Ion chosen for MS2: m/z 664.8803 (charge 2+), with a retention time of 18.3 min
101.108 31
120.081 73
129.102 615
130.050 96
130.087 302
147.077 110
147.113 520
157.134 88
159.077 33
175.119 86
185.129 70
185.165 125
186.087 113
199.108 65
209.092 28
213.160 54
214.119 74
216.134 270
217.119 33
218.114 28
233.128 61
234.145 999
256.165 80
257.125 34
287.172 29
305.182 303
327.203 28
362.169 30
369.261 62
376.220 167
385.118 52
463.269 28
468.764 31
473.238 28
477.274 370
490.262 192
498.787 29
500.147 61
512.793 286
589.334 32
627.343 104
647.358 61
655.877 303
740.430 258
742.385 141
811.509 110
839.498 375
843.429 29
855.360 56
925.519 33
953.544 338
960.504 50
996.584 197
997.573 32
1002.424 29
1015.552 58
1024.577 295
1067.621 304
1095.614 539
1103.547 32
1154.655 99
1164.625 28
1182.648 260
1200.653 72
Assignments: 147.113 (y1), 234.145 (y2), 305.182 (y3), 376.220 (y4), 490.262 (y5), 589.334 (y6), 960.504 (y9), 213.160 (b2), 369.261 (b3), 627.343 (b5), 740.430 (b6), 839.498 (b7), 953.544 (b8), 477.274 (b8++), 1024.577 (b9), 512.793 (b9++), 1095.614 (b10), 1182.648 (b11), 129.102 (y1-H2O), 130.087 (y1-NH3), 216.134 (y2-H2O), 217.119 (y2-NH3), 287.172 (y3-H2O), 473.238 (y5-NH3), 468.764 (b8-NH3++), 185.165 (a2), 811.509 (a7), 996.584 (a9), 1067.621 (a10), 1154.655 (a11), 655.877 (precursor-H2O++), 159.077 (AS internal), 186.087 (NA internal), 214.119 (VN internal), 257.125 (NAA internal), 327.203 (LVN internal), 101.108 (imm. K)
Candidate: VLREELVNAASK (high)
Share of listed intensity explained: 84%
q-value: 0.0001
Source protein: Molybdopterin oxidoreductase, iron-sulfur binding subunit (MXAN_6079, Q1CZF9)
Location: 204-215
Taxon: Myxococcus xanthus
Precursor neutral mass: 1327.746 Da
Order not shown by the fragments: V1-L2

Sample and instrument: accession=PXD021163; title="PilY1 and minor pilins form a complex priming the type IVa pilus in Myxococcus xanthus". The sample was obtained from Myxococcus xanthus DK 1622. Recorded for this sample: strain: DK1622 derivative. Cleavage enzyme: trypsin. Acquisition instrument: Q Exactive.